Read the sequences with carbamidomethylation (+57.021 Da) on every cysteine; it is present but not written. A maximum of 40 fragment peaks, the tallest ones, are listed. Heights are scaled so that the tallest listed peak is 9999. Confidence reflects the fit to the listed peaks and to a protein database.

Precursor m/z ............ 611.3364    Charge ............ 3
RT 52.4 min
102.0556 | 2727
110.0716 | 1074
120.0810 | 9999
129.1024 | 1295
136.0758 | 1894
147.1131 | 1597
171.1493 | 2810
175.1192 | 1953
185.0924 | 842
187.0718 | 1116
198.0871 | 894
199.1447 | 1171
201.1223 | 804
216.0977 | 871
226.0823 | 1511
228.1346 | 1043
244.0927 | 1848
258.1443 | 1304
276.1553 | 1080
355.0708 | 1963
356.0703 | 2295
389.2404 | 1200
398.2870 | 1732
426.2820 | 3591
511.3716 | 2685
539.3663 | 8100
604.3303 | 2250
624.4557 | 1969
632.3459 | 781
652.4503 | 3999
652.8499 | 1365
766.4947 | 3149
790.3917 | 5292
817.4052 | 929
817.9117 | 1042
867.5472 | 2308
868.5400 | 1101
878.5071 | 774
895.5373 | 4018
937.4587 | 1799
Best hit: RVAVILNEFGEGSALEK
Reliability: almost certain
PTMs: none | Molecular formula: C81H134N22O26 | Matched intensity: 75% | Bonds covered: 10 of 16 | Neutral mass: 1830.987 Da | Residues the ladder does not order: R1-V4, G10-E11, G12-A14
Ion assignments: 147.1131 [y1 +K] | 276.1553 [y2 +E] | 389.2404 [y3 +L] | 604.3303 [y6 +GSA] | 790.3917 [y8 +GE] | 937.4587 [y9 +F] | 426.2820 [b4] | 539.3663 [b5 +I] | 652.4503 [b6 +L] | 766.4947 [b7 +N] | 895.5373 [b8 +E] | 129.1024 [y1-H2O] | 258.1443 [y2-H2O] | 120.0810 [b2-NH3^2] | 878.5071 [b8-NH3] | 398.2870 [a4] | 511.3716 [a5] | 624.4557 [a6] | 187.0718 [internal GE] | 198.0871 [internal GSA-H2O] | 216.0977 [internal GSA] | 226.0823 [internal NE-H2O] | 228.1346 [internal LN] | 244.0927 [internal NE] | 102.0556 [immonium E]

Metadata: The material is from Homo sapiens. Sample details: strain: HCT116; material: cultured cells; extract: cytoplasmic fraction; treatment: untreated; method: shotgun LC-MS/MS, Q Exactive. The peptides come from proteins digested with trypsin. Fragmentation was done with HCD.